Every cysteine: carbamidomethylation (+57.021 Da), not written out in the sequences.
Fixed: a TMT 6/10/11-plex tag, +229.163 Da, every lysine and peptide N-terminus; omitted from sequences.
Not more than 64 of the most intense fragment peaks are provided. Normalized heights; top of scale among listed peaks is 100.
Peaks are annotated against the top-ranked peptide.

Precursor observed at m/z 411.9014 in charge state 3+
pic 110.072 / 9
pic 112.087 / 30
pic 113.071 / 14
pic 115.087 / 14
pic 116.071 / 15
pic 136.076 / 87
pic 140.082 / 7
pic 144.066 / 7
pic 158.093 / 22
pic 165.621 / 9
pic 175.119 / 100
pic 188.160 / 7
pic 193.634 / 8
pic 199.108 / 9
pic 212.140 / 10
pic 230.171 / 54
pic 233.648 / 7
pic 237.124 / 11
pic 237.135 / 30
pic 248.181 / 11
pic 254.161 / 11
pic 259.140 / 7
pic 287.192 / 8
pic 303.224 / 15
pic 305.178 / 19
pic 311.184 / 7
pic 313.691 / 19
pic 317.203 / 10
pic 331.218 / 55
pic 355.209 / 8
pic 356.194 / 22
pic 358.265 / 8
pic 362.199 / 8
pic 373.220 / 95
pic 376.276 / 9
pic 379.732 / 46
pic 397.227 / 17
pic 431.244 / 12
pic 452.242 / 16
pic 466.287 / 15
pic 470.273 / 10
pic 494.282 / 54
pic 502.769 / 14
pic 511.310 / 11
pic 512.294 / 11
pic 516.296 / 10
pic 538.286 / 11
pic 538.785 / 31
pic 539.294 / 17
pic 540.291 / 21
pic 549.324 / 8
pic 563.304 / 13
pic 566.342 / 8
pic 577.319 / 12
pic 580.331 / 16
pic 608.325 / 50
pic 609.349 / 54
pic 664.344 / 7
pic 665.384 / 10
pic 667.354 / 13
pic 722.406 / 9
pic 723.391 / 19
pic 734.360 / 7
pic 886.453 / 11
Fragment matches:
mz,ion
175.119,y1 +R
373.220,y3 +PT
313.691,y5++ +PR
452.242,y7++ +YN
331.218,b1 +T
494.282,b2 +Y
608.325,b3 +N
431.244,b5++ +PR
158.093,y1-NH3
259.140,y2-NH3
355.209,y3-H2O
356.194,y3-NH3
511.310,y4-H2O
512.294,y4-NH3
609.349,y5-NH3
305.178,y5-NH3++
722.406,y6-H2O
723.391,y6-NH3
362.199,y6-NH3++
886.453,y7-NH3
303.224,a1
466.287,a2
580.331,a3
199.108,int. PT
254.161,int. PR
112.087,Imm-R-NH3
136.076,Imm-Y
230.171,tag ion
Putative peptide: TYNPRPTR (confidence 0.98)
Formula: C51[13C]4H89N16[15N]O15
Theoretical neutral mass: 1232.6829 Da
Error: -0.4 ppm
Explained intensity: 65%
Cleavages seen: 5 of 7
From protein: Pyruvate kinase 1 (CDC19, P00549)
Protein positions: 305-312
Taxon: Saccharomyces cerevisiae
Order taken from the database: P4-R5, P6-T7

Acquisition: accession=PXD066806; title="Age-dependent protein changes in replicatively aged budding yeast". The sample under study is from Saccharomyces cerevisiae. Digestion protease: trypsin. For these measurements the instrument was Q Exactive.